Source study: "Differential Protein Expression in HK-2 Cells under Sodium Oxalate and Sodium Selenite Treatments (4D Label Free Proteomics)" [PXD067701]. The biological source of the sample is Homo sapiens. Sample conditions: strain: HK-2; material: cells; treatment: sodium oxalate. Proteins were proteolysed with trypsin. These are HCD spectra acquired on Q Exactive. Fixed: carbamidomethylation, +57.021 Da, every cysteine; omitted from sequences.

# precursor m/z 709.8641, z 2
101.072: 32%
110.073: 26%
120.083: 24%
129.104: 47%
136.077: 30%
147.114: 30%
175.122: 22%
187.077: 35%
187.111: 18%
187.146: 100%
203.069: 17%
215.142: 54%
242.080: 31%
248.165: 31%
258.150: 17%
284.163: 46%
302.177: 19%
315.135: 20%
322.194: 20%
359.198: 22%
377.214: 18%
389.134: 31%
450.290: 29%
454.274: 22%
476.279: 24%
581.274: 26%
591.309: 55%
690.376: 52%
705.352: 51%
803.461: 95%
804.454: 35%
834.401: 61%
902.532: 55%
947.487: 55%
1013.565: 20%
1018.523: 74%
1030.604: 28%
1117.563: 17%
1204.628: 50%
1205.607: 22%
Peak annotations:
y1 +K 147.114
y2 +T 248.165
y3 +E 377.214
y4 +V 476.279
y5 +D 591.309
y6 +V 690.376
y7 +L 803.461
y8 +V 902.532
y9 +Q 1030.604
b2 +DS 203.069
b4 +GE 389.134
y1-H2O 129.104
y3-H2O 359.198
y9-NH3 1013.565
b3-H2O 242.080
int(GEQ) 315.135
imm Q 101.072
First choice: DSGEQVLVDVETK (99%)
PTMs: none | Formula: C59H99N15O25 | Precursor mass error: +14.1 ppm | Explained intensity: 42% | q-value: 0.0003 | Species: Homo sapiens | Precursor neutral mass: 1417.714 Da | Termini: one end was not made by the enzyme